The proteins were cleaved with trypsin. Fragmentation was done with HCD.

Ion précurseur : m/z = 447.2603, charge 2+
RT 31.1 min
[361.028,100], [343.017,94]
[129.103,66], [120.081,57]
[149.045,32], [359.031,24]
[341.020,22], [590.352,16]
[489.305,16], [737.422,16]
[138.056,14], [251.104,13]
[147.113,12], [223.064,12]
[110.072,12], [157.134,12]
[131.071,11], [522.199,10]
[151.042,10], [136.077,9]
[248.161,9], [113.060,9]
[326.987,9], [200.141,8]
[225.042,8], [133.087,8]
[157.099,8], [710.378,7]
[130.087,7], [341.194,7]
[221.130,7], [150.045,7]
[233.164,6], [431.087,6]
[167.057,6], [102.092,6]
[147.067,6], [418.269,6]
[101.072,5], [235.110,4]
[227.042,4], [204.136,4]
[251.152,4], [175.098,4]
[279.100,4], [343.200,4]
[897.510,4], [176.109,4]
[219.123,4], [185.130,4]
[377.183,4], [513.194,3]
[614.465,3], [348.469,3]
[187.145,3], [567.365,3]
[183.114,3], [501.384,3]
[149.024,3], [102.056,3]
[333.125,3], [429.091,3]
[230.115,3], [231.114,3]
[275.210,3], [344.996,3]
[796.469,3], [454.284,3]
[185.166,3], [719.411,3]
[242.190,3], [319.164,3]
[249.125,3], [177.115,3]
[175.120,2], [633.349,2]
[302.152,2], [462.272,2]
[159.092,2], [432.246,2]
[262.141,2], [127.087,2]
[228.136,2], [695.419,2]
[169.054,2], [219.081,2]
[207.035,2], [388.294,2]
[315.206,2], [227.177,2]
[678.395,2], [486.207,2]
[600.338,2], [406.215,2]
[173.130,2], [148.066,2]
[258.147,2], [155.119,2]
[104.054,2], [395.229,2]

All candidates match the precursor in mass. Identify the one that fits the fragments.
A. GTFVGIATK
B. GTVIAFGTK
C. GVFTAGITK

The peptide is GVFTAGITK (C).

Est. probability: 0.99
Identified fragments: imm F at 120.081; a_2 at 129.103; y_1-NH3 at 130.087; y_1 at 147.113; b_2 at 157.099; internal TAG at 230.115; y_2 at 248.161; internal TAGI at 343.200; internal FTAG at 377.183; y_4 at 418.269; y_5 at 489.305; y_6 at 590.352; y_7-H2O at 719.411; y_7 at 737.422